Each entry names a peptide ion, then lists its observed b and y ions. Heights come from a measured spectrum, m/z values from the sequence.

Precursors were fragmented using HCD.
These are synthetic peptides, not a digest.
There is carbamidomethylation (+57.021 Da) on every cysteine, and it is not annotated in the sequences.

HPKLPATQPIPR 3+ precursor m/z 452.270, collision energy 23
{235.119, 30} [b2] {241.658, 182} [y4^2] {272.172, 61} [y2] {322.698, 45} [b6^2] {356.211, 15} [y6^2] {373.221, 76} [b7^2] {385.256, 15} [y3] {437.251, 318} [b8^2]
{440.256, 30} [y8^2] {482.309, 999} [y4] {609.372, 227} [y11^2] {610.367, 106} [y5] {644.388, 30} [b6] {711.415, 30} [y6] {745.436, 30} [b7] {873.494, 45} [b8]
{879.505, 30} [y8]

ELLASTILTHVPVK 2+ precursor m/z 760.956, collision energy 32
{147.113, 160} [y1] {243.134, 999} [b2] {246.181, 50} [y2] {343.234, 749} [y3] {356.218, 360} [b3] {397.250, 10} [y7^2] {427.255, 120} [b4] {442.302, 160} [y4]
{453.792, 20} [y8^2] {504.316, 30} [y9^2] {514.287, 30} [b5] {547.832, 90} [y10^2] {579.361, 90} [y5] {583.351, 100} [y11^2] {615.335, 30} [b6] {639.893, 150} [y12^2]
{680.409, 220} [y6] {696.435, 40} [y13^2] {728.419, 20} [b7] {793.493, 310} [y7] {906.577, 170} [y8] {1007.625, 190} [y9] {1079.609, 40} [b10] {1094.657, 380} [y10]
{1165.694, 330} [y11] {1178.678, 70} [b11] {1278.778, 120} [y12] {1374.799, 10} [b13]

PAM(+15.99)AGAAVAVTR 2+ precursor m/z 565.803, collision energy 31
{169.097, 450} [b2] {175.119, 50} [y1] {276.167, 60} [y2] {316.133, 569} [b3] {375.235, 50} [y3] {387.170, 210} [b4] {444.191, 60} [b5] {446.272, 160} [y4]
{481.758, 190} [y10^2] {515.228, 80} [b6] {517.277, 70} [y11^2] {545.341, 240} [y5] {586.265, 60} [b7] {616.378, 400} [y6] {687.415, 240} [y7] {744.436, 829} [y8]
{756.371, 50} [b9] {815.473, 999} [y9] {962.509, 310} [y10] {1033.546, 170} [y11]

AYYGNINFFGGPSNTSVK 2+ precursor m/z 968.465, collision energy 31
{147.113, 360} [y1] {235.108, 340} [b2] {246.181, 240} [y2] {333.213, 120} [y3] {398.171, 50} [b3] {434.261, 180} [y4] {455.193, 110} [b4] {548.304, 130} [y5]
{569.235, 90} [b5] {682.320, 190} [b6] {732.389, 310} [y7] {789.410, 490} [y8] {846.432, 999} [y9] {943.431, 60} [b8] {993.500, 799} [y10] {1140.568, 390} [y11]
{1254.611, 799} [y12] {1367.695, 150} [y13] {1481.738, 80} [y14] {1538.760, 140} [y15]

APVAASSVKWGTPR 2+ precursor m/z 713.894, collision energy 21
{272.172, 666} [y2] {339.203, 666} [b4] {410.240, 333} [b5] {580.315, 666} [y11^2] {616.320, 999} [y5] {629.849, 666} [y12^2] {678.375, 666} [y13^2] {744.415, 666} [y6]
{997.547, 666} [b10] {1017.548, 666} [y9] {1088.585, 666} [y10]

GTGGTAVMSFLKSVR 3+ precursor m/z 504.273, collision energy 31
{159.076, 390} [b2] {175.119, 120} [y1] {216.098, 90} [b3] {245.161, 20} [y4^2] {273.119, 30} [b4] {274.187, 20} [y2] {301.703, 20} [y5^2] {361.219, 180} [y3]
{374.167, 30} [b5] {375.237, 60} [y6^2] {418.753, 130} [y7^2] {484.273, 450} [y8^2] {489.314, 200} [y4] {533.807, 559} [y9^2] {569.326, 579} [y10^2] {602.398, 180} [y5]
{619.850, 180} [y11^2] {648.361, 210} [y12^2] {676.871, 999} [y13^2] {749.467, 160} [y6] {836.499, 450} [y7] {967.539, 500} [y8] {1066.608, 130} [y9] {1137.645, 30} [y10]

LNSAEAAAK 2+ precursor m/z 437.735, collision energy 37
{147.113, 999} [y1] {218.150, 959} [y2] {228.134, 470} [b2] {289.187, 879} [y3] {315.166, 160} [b3] {360.224, 819} [y4] {489.267, 659} [y5] {560.304, 390} [y6]
{647.336, 849} [y7] {761.379, 709} [y8]